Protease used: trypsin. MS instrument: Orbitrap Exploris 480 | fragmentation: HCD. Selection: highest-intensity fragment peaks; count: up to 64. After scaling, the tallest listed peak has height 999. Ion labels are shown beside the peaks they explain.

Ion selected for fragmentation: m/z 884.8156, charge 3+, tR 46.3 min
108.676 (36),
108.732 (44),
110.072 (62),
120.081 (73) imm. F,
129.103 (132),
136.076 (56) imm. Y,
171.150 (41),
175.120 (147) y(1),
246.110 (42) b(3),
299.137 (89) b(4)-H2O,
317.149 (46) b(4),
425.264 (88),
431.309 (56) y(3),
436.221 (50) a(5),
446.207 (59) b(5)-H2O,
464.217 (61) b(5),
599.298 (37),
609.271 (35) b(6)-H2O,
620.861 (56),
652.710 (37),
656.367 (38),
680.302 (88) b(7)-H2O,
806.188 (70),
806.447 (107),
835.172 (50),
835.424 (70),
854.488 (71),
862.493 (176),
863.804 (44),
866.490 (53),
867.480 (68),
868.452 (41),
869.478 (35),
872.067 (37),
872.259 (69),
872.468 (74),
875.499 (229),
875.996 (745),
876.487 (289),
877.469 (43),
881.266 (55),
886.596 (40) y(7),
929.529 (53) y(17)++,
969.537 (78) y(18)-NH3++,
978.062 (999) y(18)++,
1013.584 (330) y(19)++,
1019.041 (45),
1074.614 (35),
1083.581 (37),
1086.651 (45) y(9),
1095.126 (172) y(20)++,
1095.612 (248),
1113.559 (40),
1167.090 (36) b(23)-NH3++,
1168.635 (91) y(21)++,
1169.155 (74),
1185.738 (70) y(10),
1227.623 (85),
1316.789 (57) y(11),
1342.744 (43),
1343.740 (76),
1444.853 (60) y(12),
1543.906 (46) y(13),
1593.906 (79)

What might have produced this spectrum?
  TGSAFYAPGASVVQMVEAVLKDKKR - near certain